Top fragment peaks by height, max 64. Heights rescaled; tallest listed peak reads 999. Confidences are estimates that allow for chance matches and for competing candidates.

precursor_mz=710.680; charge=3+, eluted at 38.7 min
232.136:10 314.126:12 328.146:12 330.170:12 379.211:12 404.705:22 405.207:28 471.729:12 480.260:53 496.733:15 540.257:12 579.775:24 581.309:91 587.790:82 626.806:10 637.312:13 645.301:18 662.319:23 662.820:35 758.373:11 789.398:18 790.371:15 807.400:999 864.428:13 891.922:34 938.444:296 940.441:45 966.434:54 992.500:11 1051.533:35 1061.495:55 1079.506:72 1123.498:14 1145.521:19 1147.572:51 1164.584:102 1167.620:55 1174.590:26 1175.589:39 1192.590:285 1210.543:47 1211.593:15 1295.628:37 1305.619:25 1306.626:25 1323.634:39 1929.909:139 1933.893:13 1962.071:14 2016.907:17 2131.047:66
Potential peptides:
1. LSFGNTKDESIMPETTFGR (prob. 99%)
Modifications: none | Calculated monoisotopic mass: 2129.0099 Da | Intensity explained: 76% | Taxon: Flavobacterium johnsoniae
Explained peaks:
y3: 379.211
y4: 480.260
y5: 581.309
y7: 807.400
y8: 938.444
y9: 1051.533
y16 2+: 891.922
y17: 1929.909
b9 2+: 496.733
b10: 1079.506
b10 2+: 540.257
b11: 1192.590
b12: 1323.634
b12 2+: 662.319
y7-H2O: 789.398
y7-NH3: 790.371
b10-H2O: 1061.495
b11-H2O: 1174.590
b11-H2O 2+: 587.790
b12-H2O: 1305.619
a12: 1295.628
int. ESI: 330.170
b12 2+ isotope: 662.820
b12-H2O isotope: 1306.626

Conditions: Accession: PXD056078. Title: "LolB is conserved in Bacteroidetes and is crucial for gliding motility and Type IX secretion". Species: Flavobacterium johnsoniae. Cleaved with trypsin. The instrument in this experiment was timsTOF Pro.